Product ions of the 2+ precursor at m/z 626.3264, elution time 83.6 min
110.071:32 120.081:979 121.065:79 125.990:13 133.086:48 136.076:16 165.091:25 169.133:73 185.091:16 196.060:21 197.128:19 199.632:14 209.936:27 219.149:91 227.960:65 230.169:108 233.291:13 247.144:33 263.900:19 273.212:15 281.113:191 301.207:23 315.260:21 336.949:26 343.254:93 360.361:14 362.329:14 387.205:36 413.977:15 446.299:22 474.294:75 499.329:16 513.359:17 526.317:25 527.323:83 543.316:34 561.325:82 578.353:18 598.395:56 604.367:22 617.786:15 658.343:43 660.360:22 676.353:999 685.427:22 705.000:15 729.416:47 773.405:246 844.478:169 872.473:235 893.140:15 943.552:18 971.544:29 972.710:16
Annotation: y(2) +FD = 281.113; b(1) +[TMT6plex]-L = 343.254; b(2) +M = 474.294; b(3) +S = 561.325; b(4) +D = 676.353; b(5) +P = 773.405; b(6) +V = 872.473; b(7) +V = 971.544; b(3)-H2O = 543.316; b(4)-H2O = 658.343; a(1) = 315.260; a(2) = 446.299; a(6) = 844.478; a(7) = 943.552; internal PV-CO = 169.133; internal PV = 197.128; internal VF-CO = 219.149; internal VF = 247.144; imm. F = 120.081; tag ion = 230.169
Sequence: [TMT6plex]-LMSDPVVFD
Confidence in the match: 0.99
PTMs: a TMT 6/10/11-plex tag on the N-terminus
Share of listed intensity explained: 79%
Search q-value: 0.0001
Measured neutral mass: 1250.638 Da
Order not shown by the fragments: F8-D9

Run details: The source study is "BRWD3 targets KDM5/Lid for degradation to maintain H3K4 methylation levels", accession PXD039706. The material is from Drosophila melanogaster. Sample details: material: embryos; time: 18-24 h after egg laying; extract: anti-HA immunoprecipitation; mixed conditions: BRWD3-HA IP and Oregon-R control IP, 3 replicates each. Protease used: trypsin. Fragment spectra were generated by HCD and measured on Orbitrap Fusion.